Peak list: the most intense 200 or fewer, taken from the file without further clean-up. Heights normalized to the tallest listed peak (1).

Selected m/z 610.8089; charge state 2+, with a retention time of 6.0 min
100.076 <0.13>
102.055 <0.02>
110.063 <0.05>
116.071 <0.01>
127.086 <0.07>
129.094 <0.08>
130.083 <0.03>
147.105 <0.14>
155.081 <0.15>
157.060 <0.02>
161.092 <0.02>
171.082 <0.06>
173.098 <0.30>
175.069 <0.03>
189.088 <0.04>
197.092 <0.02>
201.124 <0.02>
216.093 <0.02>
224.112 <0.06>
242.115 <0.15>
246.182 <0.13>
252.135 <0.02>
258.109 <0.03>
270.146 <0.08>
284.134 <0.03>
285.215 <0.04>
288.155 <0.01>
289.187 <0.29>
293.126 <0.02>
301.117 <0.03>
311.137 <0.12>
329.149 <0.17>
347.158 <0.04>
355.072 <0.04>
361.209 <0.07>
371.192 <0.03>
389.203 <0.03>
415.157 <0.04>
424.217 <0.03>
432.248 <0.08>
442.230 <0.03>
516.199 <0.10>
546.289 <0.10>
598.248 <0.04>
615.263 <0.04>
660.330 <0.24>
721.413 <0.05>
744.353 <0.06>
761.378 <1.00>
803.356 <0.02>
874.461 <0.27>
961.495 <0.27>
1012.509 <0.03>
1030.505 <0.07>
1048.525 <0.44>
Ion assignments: y2 (246.182); y3 (361.209); y4 (432.248); y5 (546.289); y6 (660.330); y7 (761.378); y8 (874.461); y9 (961.495); y10 (1048.525); b4 (347.158); y7-NH3 (744.353); y10-H2O (1030.505); b2-H2O (155.081); b3-H2O (242.115); b4-H2O (329.149); b5-H2O (442.230); int(TS-CO) (161.092); int(TS) (189.088); int(SI) (201.124); int(SSI-H2O) (270.146); int(SSI) (288.155); int(NAD) (301.117); int(TSSI) (389.203); int(NNAD) (415.157)
Suggested sequence: ATSSITNNADVK
Match probability: 99%
Also possible: none found
Mods: none | Molecular formula: C49H85N15O21 | Mass error: -1.0 ppm | Matched intensity: 64% | Bond coverage: 9 of 11 | Neutral mass: 1219.603 Da | Order not shown by the fragments: A1-T2, V11-K12

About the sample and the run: The digest was prepared with trypsin.